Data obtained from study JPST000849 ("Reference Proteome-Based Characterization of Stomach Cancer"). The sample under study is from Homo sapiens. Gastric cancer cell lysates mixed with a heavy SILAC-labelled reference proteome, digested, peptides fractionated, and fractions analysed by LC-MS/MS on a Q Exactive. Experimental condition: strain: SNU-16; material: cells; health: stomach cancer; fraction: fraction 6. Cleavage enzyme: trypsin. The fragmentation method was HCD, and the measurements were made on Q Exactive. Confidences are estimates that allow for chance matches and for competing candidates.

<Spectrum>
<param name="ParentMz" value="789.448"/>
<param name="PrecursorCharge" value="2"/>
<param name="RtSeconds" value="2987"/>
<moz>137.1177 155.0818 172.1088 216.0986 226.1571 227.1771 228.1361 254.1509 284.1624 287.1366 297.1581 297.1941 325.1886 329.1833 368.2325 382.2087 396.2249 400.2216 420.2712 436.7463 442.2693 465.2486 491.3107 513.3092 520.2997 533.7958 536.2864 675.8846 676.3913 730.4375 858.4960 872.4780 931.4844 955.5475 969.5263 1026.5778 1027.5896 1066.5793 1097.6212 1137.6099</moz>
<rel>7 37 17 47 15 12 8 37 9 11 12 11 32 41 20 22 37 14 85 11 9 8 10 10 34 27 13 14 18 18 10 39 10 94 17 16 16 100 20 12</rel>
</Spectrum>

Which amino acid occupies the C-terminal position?
The residue is lysine (K).

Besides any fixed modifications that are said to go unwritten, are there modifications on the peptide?
Yes, specifically a heavy SILAC label on K19.

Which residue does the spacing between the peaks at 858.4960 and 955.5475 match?
Between the peaks lies a gap of 97.0515, matching proline (P), for which the residue mass is 97.0528.

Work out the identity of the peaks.
y4 at 420.2712; y5 +A at 491.3107; y8 +PAA at 730.4375; y10 +GA at 858.4960; y11 +P at 955.5475; y12 +A at 1026.5778; y13 +A at 1097.6212; y16++ +PGV at 675.8846; b3 +AGV at 228.1361; b4 +P at 325.1886; b5 +G at 382.2087; y1-H2O at 137.1177; a4 at 297.1941; internal GVP at 254.1509; internal AAPG at 297.1581; internal PGVAA at 396.2249; internal PGAPAA at 465.2486; y16++ iso1 at 676.3913; y12 iso1 at 1027.5896

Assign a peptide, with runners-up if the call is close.
AGVPGVAAPGAPAAAPPAK(+8)
Estimated confidence: confident